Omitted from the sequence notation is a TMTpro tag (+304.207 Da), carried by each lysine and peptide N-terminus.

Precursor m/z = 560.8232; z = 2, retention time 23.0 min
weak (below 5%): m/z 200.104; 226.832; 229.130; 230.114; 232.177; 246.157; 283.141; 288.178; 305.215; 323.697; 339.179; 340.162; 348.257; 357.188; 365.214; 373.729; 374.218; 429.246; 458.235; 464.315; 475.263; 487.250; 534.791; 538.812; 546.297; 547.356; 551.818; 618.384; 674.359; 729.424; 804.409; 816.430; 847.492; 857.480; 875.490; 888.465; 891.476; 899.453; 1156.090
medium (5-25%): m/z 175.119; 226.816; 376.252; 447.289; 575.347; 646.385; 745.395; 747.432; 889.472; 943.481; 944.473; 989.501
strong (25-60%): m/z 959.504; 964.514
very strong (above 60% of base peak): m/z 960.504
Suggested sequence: AAQATQAR (prob. 99%)
Modifications: only the fixed ones; Molecular formula: C40[13C]7H82N14[15N]2O15; Calculated mass: 1119.6321 Da; Explained intensity: 26%; Cleavages seen: 7 of 7; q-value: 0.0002
Marked peaks:
* 575.347 = b(3)+
* 646.385 = b(4)+
* 175.119 = y(1)+
* 745.395 = y(7)+
* 376.252 = b(1)+
* 747.432 = b(5)+
* 447.289 = b(2)+
* 875.490 = b(6)+
* 729.424 = b(5)-H2O+
* 546.297 = y(5)+
* 348.257 = a(1)+
* 305.215 = intact tag
* 475.263 = y(4)+
* 246.157 = y(2)+
* 674.359 = y(6)+
* 551.818 = precursor-H2O++
* 374.218 = y(3)+
* 229.130 = y(2)-NH3+
* 847.492 = a(6)+
* 458.235 = y(4)-NH3+
* 357.188 = y(3)-NH3+
* 547.356 = a(3)+
* 857.480 = b(6)-H2O+

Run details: Proteins were proteolysed with trypsin. Analysis was carried out on Orbitrap Fusion Lumos.